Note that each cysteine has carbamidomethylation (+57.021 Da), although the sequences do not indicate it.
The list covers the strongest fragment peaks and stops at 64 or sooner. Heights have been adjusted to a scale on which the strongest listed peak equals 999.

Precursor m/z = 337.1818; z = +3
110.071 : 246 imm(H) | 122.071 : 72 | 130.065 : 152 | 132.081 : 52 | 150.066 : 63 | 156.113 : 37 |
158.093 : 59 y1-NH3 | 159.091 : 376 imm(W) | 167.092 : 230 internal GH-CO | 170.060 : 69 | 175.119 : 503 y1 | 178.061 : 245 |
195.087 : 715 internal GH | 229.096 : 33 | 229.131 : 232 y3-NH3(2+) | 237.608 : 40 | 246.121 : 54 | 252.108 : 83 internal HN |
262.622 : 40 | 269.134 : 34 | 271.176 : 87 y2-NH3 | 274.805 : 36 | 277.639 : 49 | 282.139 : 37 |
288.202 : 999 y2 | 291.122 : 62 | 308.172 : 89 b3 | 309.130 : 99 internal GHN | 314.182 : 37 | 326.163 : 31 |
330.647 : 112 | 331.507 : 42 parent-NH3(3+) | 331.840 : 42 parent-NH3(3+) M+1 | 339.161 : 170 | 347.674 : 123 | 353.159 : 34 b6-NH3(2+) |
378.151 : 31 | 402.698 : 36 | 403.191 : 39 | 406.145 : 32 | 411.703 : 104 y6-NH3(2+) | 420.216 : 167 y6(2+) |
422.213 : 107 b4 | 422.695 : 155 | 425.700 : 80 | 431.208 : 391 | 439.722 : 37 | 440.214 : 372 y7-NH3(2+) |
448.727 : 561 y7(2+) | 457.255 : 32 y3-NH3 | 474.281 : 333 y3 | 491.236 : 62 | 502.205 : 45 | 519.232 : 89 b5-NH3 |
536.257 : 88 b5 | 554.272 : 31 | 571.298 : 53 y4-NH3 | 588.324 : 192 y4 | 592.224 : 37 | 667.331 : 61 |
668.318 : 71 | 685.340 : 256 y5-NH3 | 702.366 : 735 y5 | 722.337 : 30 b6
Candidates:
  LGHNNWLR [99%]
PTMs: none | Elemental formula: C45H68N16O11 | Share of listed intensity explained: 72% | Source protein: E3 ubiquitin-protein ligase UBR4 (UBR4, Q5T4S7) | Species: Homo sapiens | Order not fixed by the main ion series: none

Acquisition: Source species: Homo sapiens. Cleavage enzyme: trypsin. Frag. method: HCD.